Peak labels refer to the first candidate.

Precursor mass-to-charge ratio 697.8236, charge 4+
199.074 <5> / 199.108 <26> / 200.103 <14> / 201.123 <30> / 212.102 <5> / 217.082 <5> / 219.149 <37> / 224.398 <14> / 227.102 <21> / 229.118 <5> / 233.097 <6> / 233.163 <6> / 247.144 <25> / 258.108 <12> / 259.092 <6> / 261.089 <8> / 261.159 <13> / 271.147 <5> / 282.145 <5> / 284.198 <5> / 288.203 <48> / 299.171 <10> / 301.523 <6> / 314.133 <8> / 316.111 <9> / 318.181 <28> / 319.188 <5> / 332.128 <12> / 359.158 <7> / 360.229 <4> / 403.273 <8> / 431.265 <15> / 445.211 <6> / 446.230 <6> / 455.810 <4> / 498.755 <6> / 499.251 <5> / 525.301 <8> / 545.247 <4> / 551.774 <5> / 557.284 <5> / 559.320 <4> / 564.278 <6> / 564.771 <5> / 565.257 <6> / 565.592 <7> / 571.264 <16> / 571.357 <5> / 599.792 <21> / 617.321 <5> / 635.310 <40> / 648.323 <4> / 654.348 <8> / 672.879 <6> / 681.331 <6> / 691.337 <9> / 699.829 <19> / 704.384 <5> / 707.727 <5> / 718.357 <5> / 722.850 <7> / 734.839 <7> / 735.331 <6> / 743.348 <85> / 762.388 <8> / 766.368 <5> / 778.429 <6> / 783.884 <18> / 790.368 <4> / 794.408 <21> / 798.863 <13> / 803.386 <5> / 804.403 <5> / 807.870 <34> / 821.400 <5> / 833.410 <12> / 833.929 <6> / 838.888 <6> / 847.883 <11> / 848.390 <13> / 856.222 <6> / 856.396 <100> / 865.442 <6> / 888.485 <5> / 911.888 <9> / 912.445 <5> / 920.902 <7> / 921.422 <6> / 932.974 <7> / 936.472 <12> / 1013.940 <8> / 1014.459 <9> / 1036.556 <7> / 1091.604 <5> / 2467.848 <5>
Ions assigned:
856.40	y15²⁺
743.35	y13²⁺
635.31	y11²⁺
219.15	a2
807.87	y14²⁺
318.18	b3
199.11	internal-EP-CO
247.14	b2
599.79	y10²⁺
227.10	internal-EP
699.83	y12²⁺
571.26	y15³⁺
431.27	b4
798.86	y14-H2O²⁺
848.39	y15-NH3²⁺ 13C
332.13	internal-MEA
258.11	internal-EAG
847.88	y15-NH3²⁺
316.11	internal-GEE
1013.94	y18²⁺
525.30	y3
403.27	a4
654.35	y4
762.39	b7
261.09	internal-ME
314.13	internal-PES
359.16	internal-SEAA
920.90	y16²⁺
734.84	y13-NH3²⁺
259.09	internal-EE
498.76	y8²⁺
233.10	internal-ME-CO
445.21	internal-ALME
564.28	y9²⁺
284.20	internal-VAL
766.37	y5-NH3
217.08	internal-ES
Match: FVALMEAGEEPESEAAMAAAEEH(+57.02)RR
Estimated confidence: 0.65

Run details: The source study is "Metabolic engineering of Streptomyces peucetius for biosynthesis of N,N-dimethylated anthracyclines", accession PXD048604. The biological source of the sample is Streptomyces peucetius subsp. caesius. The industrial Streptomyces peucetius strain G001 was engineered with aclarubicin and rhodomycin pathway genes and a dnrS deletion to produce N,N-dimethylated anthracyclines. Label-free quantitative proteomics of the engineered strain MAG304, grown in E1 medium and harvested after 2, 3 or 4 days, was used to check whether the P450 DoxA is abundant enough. Enzyme: trypsin. Mass spectrometer Q Exactive HF, fragmentation HCD.